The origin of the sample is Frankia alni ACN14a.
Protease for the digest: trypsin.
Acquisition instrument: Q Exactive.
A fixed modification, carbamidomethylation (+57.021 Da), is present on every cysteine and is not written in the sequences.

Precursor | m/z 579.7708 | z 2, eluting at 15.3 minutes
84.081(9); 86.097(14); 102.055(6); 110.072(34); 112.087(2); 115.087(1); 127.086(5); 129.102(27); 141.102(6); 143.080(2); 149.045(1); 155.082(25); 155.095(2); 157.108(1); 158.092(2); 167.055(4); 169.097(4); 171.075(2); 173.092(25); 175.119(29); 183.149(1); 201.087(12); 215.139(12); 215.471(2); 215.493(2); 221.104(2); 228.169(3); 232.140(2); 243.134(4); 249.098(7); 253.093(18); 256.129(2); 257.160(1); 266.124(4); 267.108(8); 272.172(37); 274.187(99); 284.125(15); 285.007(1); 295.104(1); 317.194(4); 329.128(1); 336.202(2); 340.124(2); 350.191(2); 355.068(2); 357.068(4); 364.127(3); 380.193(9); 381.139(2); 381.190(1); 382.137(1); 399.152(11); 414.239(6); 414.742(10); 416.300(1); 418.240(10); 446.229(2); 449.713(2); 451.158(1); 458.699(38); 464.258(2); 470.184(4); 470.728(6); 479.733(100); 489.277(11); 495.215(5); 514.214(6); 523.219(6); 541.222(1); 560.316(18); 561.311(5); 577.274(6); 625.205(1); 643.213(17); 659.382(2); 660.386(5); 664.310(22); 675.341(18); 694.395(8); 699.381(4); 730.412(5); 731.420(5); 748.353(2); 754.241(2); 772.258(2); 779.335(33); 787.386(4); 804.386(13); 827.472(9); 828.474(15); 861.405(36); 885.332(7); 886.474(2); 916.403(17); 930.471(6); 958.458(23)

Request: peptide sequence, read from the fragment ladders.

The neutral mass calculated from the precursor m/z 579.7708 and charge 2+ is 1157.527 Da.

Here is the y series, read from the C-terminus and starting from water plus a proton (19.018):
y1 175.119: +156.101 = R
y3 317.194: +142.075 = a mass that would fit A + A
y4 418.240: +101.046 = T
y5 489.277: +71.037 = A
y6 560.316: +71.039 = A
y7 675.341: +115.025 = D
y8 804.386: +129.045 = E
y9 861.405: +57.019 = G
y10 958.458: +97.053 = P
Whole peptide (MH+) minus the last y ion: 200.08 = a gap consistent with A + E

The steps fix (200.08 Da)PGEDAAT(142.075 Da)R, where a mass stands for residues that they leave open.

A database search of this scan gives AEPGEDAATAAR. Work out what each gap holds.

AE accounts for the 200.08 gap (calc. 200.080).
AA accounts for the 142.075 gap (calc. 142.074).
Whole peptide: calculated 1157.531 Da, measured 1157.527.

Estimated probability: 99%
Peaks accounted for:
102.055 → Imm-E
112.087 → Imm-R-NH3
157.108 → y1-H2O
158.092 → y1-NH3
173.092 → a2
175.119 → y1
201.087 → b2
284.125 → int(EPG)
317.194 → y3
399.152 → int(PGED)
418.240 → y4
470.184 → int(PGEDA)
470.728 → y10-H2O++
479.733 → y10++
489.277 → y5
541.222 → int(PGEDAA)
560.316 → y6
675.341 → y7
804.386 → y8
861.405 → y9
958.458 → y10